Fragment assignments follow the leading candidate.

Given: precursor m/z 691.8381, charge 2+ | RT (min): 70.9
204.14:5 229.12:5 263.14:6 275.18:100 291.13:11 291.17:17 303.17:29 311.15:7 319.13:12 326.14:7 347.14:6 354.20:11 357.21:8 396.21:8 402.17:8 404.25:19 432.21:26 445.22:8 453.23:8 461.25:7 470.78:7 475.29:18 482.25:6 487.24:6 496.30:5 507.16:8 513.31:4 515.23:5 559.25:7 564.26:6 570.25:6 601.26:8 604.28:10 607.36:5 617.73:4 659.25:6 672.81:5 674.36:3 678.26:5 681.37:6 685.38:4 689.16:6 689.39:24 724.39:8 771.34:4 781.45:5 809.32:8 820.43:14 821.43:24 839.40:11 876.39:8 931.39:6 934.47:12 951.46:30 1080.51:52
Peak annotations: y2 +GK (204.14) | y3 +S (291.17) | y4 +L (404.25) | y5 +A (475.29) | y7 +DV (689.39) | y8 +M (820.43) | y9 +M (951.46) | y10 +E (1080.51) | b2 +[Delta:H(2)C(2)]-IY (303.17) | b3 +E (432.21) | b6 +MMD (809.32) | a2 (275.18) | internal EMMD (507.16)
First choice: [Delta:H(2)C(2)]-IYEMMDVALSGK, 80%
Observed mass: 1381.662 Da

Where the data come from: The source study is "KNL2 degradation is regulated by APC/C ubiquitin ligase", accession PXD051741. Source organism: Arabidopsis thaliana. Peptides were generated by digestion with trypsin. The experiment used maXis as its mass spectrometer.